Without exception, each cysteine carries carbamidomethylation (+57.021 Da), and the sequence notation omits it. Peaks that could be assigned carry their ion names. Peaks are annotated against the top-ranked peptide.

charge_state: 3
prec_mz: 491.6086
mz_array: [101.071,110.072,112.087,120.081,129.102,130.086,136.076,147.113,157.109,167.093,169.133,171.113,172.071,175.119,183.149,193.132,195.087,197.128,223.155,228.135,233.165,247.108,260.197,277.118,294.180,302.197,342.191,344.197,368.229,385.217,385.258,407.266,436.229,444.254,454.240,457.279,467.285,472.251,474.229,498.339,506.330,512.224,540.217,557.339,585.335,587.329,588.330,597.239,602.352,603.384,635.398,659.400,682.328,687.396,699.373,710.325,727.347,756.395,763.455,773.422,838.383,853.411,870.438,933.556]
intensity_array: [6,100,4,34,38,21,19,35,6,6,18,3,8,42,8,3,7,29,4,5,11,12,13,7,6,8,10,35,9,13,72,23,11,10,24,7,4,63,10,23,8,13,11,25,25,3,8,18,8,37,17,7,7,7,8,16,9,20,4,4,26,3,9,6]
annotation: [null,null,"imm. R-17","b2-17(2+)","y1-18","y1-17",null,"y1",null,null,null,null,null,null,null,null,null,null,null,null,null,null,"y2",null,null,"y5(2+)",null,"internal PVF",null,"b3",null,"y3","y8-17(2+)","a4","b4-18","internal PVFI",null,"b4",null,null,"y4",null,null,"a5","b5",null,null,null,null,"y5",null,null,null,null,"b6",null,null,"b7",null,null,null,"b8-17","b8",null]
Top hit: RVESLNGNPVFIK [90%]
Mods: none
Molecular formula: C66H109N19O19
Theoretical neutral mass: 1471.8147 Da
Cleavages seen: 10 of 12
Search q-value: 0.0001
Species: Neurospora crassa

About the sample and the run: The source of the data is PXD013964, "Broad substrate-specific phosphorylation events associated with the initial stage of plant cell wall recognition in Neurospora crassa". In terms of species, the sample is from Neurospora crassa. Conditions of this sample: strain: FGSC 2489; genotype: wild type; medium: Vogel's salts, pre-grown on 2% sucrose; treatment: glucomannodextrins; dose: 2 mM; time: 2 minute. The peptides come from proteins digested with trypsin. Spectrometer: Q Exactive.